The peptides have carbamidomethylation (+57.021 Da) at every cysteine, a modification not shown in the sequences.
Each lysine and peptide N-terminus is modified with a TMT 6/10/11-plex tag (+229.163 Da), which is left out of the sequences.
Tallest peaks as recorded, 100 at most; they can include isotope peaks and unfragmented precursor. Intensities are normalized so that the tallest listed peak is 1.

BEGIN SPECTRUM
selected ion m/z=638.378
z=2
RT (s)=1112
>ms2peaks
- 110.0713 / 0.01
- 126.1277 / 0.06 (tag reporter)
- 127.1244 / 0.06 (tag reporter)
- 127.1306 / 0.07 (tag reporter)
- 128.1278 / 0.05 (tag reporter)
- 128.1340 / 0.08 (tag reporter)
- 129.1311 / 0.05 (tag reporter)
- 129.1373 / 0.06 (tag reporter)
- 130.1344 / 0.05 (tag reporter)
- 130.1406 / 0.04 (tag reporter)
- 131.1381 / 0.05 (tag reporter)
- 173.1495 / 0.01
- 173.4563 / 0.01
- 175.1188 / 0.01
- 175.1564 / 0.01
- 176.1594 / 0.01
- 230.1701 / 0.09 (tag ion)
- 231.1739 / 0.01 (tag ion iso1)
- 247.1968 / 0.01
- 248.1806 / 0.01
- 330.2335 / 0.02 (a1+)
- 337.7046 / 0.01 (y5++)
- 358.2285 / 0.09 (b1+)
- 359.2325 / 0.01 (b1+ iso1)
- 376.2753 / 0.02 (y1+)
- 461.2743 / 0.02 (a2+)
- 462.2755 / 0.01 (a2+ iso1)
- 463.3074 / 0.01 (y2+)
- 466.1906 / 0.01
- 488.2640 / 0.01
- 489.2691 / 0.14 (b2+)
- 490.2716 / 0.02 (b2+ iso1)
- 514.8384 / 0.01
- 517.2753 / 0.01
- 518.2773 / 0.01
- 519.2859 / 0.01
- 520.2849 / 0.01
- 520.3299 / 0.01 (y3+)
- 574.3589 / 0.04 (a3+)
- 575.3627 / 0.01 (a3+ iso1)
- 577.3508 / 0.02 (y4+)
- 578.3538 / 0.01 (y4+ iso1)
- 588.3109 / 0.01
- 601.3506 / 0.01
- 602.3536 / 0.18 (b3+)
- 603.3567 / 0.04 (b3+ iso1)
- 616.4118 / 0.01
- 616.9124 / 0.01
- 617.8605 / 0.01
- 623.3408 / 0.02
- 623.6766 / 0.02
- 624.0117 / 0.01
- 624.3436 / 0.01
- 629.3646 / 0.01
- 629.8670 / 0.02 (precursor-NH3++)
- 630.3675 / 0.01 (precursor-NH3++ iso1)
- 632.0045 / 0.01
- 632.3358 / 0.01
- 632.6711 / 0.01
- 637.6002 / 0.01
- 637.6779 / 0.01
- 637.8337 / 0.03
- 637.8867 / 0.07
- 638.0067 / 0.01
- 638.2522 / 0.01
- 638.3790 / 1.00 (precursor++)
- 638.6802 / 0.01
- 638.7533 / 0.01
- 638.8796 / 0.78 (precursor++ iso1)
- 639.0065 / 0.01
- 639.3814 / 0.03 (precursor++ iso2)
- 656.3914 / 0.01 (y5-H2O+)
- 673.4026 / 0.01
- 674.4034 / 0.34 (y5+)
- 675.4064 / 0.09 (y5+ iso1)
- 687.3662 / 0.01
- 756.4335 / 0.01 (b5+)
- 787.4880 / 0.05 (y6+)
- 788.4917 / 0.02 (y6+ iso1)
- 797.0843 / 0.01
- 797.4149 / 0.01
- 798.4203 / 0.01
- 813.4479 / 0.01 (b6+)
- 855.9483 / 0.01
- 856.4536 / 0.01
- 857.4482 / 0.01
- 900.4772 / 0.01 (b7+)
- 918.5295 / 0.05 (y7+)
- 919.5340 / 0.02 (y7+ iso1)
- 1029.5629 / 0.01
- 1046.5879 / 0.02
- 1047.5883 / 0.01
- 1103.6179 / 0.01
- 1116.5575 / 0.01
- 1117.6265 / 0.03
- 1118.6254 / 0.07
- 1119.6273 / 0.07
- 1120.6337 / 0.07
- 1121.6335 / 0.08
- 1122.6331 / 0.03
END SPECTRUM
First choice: QMLPGGSK, probability 0.99
Elemental formula: C50[13C]8H100N12[15N]2O15S
Theoretical neutral mass: 1274.7422 Da
Bonds covered: 7 of 7
Species: Homo sapiens

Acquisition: The sample was obtained from Homo sapiens. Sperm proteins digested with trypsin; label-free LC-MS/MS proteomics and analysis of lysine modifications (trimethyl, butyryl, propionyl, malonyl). Experimental condition: material: sperm from semen; clinical group: normal. Protein cleavage by trypsin. Fragment spectra were generated by HCD and measured on Orbitrap Fusion.